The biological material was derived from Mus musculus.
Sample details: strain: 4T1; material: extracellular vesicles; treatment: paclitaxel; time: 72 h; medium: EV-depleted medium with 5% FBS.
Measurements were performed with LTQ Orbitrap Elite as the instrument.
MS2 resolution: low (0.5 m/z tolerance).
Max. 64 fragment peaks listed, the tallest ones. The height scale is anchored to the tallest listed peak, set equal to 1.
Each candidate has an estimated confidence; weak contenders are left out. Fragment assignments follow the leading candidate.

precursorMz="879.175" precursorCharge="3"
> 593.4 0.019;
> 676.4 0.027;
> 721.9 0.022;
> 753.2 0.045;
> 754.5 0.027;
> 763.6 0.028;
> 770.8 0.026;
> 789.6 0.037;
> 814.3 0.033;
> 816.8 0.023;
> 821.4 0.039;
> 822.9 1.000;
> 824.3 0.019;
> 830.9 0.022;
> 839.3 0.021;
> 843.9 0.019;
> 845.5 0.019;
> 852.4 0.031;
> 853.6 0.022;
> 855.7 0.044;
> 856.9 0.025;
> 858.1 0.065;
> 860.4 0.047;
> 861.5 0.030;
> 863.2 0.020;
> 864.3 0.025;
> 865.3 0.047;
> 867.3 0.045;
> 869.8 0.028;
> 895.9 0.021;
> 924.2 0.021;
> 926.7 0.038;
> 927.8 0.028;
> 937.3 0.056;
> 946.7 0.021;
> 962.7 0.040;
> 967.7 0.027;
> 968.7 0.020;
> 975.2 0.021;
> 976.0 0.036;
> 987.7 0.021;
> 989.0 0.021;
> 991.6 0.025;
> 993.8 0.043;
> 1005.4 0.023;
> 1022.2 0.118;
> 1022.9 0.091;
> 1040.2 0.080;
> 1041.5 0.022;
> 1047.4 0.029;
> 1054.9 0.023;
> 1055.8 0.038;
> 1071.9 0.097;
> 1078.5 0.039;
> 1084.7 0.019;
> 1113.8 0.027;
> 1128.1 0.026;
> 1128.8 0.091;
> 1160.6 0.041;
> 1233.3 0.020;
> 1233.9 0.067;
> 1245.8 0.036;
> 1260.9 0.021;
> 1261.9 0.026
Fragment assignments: none
Top candidate: no confident match